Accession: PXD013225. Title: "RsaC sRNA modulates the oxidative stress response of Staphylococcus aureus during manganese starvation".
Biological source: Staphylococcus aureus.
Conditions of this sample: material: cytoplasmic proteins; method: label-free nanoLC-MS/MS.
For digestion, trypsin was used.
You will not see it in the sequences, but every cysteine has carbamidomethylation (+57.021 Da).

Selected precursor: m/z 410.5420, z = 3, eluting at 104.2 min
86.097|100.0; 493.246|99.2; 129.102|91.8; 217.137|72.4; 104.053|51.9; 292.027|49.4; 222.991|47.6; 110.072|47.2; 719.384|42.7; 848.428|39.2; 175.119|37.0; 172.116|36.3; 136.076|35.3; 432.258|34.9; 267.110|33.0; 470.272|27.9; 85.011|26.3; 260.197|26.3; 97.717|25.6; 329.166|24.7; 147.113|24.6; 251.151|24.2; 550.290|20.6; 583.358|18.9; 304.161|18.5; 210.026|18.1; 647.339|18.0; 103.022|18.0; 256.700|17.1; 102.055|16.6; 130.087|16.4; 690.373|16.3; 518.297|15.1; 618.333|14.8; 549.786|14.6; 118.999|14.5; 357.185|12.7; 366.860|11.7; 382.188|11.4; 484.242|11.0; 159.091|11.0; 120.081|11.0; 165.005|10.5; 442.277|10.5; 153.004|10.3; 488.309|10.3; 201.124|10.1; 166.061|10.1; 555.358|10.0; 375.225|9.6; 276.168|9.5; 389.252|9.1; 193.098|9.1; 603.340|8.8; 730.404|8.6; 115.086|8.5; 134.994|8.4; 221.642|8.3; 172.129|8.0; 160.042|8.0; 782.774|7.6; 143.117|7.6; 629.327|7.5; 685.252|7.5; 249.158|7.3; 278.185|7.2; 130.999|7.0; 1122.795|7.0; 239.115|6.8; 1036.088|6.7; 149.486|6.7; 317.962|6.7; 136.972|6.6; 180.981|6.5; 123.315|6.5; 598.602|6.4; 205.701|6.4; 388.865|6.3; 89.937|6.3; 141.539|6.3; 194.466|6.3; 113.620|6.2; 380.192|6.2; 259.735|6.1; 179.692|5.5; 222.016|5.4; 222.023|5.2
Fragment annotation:
* 175.12 = y1 +R
* 304.16 = y2 +E
* 432.26 = y3 +K
* 618.33 = y4 +W
* 719.38 = y5 +T
* 848.43 = y6 +E
* 493.25 = y7^2 +H
* 329.17 = y7^3
* 549.79 = y8^2 +L
* 366.86 = y8^3
* 382.19 = b3 +MLH
* 484.24 = y7-18^2
* 217.14 = a2
* 380.19 = int LHE
* 86.10 = imm(L/I)
* 102.06 = imm(E)
* 104.05 = imm(M)
* 110.07 = imm(H)
* 159.09 = imm(W)
Leading candidate: MLHETWKER
Match confidence: 99%
Other candidates: none close
PTMs: none | Elemental formula: C54H84N16O15S | Mass error: +1.5 ppm | Explained intensity: 40% | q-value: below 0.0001 | Observed mass: 1228.604 Da | Order taken from the database: none